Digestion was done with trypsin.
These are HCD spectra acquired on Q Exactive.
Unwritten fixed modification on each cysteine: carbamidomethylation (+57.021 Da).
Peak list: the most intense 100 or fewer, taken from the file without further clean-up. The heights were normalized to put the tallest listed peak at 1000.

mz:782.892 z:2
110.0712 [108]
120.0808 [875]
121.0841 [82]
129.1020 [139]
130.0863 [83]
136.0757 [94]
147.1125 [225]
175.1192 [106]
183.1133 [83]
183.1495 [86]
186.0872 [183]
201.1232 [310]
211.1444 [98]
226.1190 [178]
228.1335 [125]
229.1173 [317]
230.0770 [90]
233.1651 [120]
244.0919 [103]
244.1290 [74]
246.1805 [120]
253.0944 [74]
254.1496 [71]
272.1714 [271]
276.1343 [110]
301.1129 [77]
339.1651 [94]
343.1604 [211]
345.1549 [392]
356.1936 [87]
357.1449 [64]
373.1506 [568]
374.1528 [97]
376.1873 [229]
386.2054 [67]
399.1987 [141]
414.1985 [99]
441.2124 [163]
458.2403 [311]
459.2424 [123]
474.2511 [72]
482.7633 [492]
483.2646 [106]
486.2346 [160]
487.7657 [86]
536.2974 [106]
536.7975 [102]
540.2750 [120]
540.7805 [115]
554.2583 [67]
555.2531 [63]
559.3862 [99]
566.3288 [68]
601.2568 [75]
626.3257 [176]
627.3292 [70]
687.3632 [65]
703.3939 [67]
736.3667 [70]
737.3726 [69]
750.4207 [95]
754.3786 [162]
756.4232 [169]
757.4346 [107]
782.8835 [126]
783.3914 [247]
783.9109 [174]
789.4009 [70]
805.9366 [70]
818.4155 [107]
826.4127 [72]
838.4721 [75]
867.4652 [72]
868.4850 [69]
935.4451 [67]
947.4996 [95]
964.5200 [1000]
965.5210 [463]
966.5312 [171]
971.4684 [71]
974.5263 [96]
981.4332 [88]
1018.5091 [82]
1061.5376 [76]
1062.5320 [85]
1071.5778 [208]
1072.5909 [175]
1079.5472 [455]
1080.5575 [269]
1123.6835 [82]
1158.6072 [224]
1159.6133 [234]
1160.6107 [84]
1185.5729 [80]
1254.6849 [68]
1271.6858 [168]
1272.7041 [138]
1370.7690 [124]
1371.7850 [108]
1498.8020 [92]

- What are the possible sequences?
  (-17.03)-QNFIDPLQNLHDK
Reliability: high, 99%
Could also be: n/a

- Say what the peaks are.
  [(110.0712, "imm H"), (120.0808, "imm F"), (121.0841, "imm F isotope"), (129.1020, "y1-H2O"), (130.0863, "y1-NH3"), (147.1125, "y1"), (183.1495, "internal-PL-CO"), (201.1232, "internal-ID-CO"), (211.1444, "internal-PL"), (228.1335, "internal-NL"), (229.1173, "internal-ID"), (244.1290, "y2-H2O"), (253.0944, "internal-HD"), (345.1549, "a3"), (356.1936, "internal-LQN"), (373.1506, "b3"), (374.1528, "b3 isotope"), (376.1873, "internal-FID"), (399.1987, "y3"), (458.2403, "a4"), (459.2424, "a4 isotope"), (474.2511, "y8-NH3++"), (482.7633, "y8++"), (483.2646, "y8++ isotope"), (486.2346, "b4"), (540.2750, "y9++"), (540.7805, "y9++ isotope"), (566.3288, "internal-PLQNL"), (601.2568, "b5"), (626.3257, "y5"), (627.3292, "y5 isotope"), (736.3667, "y6-H2O"), (754.3786, "y6"), (867.4652, "y7"), (947.4996, "y8-NH3"), (964.5200, "y8"), (965.5210, "y8 isotope"), (966.5312, "y8 2nd isotope"), (1061.5376, "y9-H2O"), (1062.5320, "y9-H2O isotope"), (1079.5472, "y9"), (1080.5575, "y9 isotope")]

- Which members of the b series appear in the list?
  b3, b4 and b5.

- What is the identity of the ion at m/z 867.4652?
  m/z: 867.4652 | Ion: y7 | Description: the last 7 residues (LQNLHDK), charge 1+